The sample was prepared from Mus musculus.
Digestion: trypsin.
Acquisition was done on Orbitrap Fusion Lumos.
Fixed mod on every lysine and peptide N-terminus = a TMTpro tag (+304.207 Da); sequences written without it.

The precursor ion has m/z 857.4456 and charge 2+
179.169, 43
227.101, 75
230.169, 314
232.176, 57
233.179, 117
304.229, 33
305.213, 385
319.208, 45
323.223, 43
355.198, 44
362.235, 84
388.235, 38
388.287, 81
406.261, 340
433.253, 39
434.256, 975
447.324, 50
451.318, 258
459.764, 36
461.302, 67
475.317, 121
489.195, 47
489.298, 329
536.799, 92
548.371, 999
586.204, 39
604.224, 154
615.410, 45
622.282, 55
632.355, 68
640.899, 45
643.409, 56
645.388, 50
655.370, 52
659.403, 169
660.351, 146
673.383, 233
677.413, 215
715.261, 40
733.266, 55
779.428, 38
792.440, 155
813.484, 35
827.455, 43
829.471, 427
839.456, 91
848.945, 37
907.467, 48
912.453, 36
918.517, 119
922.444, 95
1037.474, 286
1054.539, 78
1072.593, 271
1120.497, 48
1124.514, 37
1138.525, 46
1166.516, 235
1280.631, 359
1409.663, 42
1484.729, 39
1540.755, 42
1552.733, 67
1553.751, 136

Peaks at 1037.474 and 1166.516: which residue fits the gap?
The peaks are 129.042 apart, matching glutamate (E) with residue mass 129.043.

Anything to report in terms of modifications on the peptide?
No reportable modification.

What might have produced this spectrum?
{"EPEFDDEPK": 0.99}

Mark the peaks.
y1+ = 451.318, y2+ = 548.371, y3+ = 677.413, y4+ = 792.440, y5+ = 907.467, y6+ = 1054.539, y8+ = 1280.631, b1+ = 434.256, b3+ = 660.351, b5+ = 922.444, b6+ = 1037.474, b7+ = 1166.516, y3-H2O+ = 659.403, a1+ = 406.261, a3+ = 632.355, a7+ = 1138.525, int PE = 227.101, int PEFD = 489.195, int PEFDD = 604.224, int PEFDDE = 733.266, tag ion = 305.213

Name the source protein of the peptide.
Thyroid hormone receptor-associated protein 3 (Thrap3, Q569Z6), residues 440 to 448.